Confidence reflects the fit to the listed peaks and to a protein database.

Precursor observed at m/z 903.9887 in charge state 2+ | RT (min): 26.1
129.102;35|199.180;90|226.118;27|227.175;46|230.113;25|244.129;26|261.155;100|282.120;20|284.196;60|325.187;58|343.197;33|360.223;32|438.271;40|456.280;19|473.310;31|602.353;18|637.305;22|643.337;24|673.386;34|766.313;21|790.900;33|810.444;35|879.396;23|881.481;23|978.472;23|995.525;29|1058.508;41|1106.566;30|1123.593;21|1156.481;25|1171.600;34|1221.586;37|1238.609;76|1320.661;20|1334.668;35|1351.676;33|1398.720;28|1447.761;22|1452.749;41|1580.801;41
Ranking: {"ILGATIDQNAHAELVNK": "99%"}
Modifications: none | Molecular formula: C78H131N23O26 | Precursor mass error: -0.4 ppm | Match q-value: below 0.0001 | Neutral mass: 1805.963 Da | Stretches of unproven order: N16-K17
Assignments:
m/z 129.102: y1-18
m/z 199.180: a2
m/z 227.175: b2
m/z 230.113: internal GAT
m/z 244.129: y2-17
m/z 261.155: y2
m/z 284.196: b3
m/z 343.197: y3-17
m/z 360.223: y3
m/z 438.271: b5-18
m/z 456.280: b5
m/z 473.310: y4
m/z 602.353: y5
m/z 673.386: y6
m/z 790.900: y15^2
m/z 810.444: y7
m/z 881.481: y8
m/z 995.525: y9
m/z 1106.566: y10-17
m/z 1123.593: y10
m/z 1221.586: y11-17
m/z 1238.609: y11
m/z 1334.668: b13
m/z 1447.761: b14
m/z 1452.749: y13
m/z 1580.801: y15

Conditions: Protein digestion was performed with trypsin. Run on Q Exactive.